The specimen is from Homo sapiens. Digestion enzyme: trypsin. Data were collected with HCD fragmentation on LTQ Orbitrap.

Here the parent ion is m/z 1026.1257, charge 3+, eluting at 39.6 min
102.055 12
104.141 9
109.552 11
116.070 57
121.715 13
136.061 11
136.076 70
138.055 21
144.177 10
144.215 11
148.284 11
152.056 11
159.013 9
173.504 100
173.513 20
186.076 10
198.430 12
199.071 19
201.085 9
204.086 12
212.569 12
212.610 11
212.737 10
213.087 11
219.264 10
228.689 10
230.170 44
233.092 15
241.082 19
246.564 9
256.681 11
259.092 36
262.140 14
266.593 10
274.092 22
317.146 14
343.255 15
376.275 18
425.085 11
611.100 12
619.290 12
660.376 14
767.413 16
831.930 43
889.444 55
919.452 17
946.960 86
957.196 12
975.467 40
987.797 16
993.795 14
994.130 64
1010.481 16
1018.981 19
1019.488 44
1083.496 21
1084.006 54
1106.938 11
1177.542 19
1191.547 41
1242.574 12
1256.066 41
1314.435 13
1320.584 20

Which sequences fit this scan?
[TMT6plex]-LSTEGSDQEK[TMT6plex]EDDGSESEEEYSAP
Conf.: 0.99
Runners-up: none

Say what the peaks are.
116.070: y1
343.255: b1
660.376: b4
919.452: b7
767.413: b10(2+)
831.930: b11(2+)
889.444: b12(2+)
946.960: b13(2+)
975.467: b14(2+)
1018.981: b15(2+)
1083.496: b16(2+)
1191.547: b18(2+)
1256.066: b19(2+)
1320.584: b20(2+)
1010.481: b15-NH3(2+)
102.055: Imm-E
136.076: Imm-Y
230.170: whole tag
1019.488: b15(2+) 13C

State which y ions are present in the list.
y1.

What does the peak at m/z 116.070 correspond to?
You are looking at y1 at m/z 116.070, which corresponds to the last residue (P), charge 1+.